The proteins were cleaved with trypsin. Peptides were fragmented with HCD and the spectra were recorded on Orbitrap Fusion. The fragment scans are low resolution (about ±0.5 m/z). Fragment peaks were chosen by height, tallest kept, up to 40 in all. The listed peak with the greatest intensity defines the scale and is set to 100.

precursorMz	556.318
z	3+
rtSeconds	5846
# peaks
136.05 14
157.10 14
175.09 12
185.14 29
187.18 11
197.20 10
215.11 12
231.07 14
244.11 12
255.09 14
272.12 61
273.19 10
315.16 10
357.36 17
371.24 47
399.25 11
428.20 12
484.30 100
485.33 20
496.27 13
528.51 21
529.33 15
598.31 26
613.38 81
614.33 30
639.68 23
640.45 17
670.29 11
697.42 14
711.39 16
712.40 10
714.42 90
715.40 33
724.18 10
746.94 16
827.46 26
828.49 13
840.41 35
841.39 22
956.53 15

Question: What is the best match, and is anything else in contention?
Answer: IAQDLGLELTELVPR, very high

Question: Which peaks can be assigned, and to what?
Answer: a2 or y1-H2O 157.10, y1 175.09, b2 185.14, y2-NH3 255.09, y2 272.12, y3 371.24, b4 428.20, y4 484.30, y4 iso1 485.33, b6 598.31, y5 613.38, y5 iso1 614.33, y6-NH3 697.42, b7 711.39, y6 714.42, y6 iso1 715.40, b14²⁺ 746.94, y7 827.46, y7 iso1 828.49, b8 840.41, b8 iso1 841.39, y8 956.53

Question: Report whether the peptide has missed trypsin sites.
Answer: Missed sites: 0.

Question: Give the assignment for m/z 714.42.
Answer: m/z 714.42 = y6; the last 6 residues (TELVPR), charge 1+.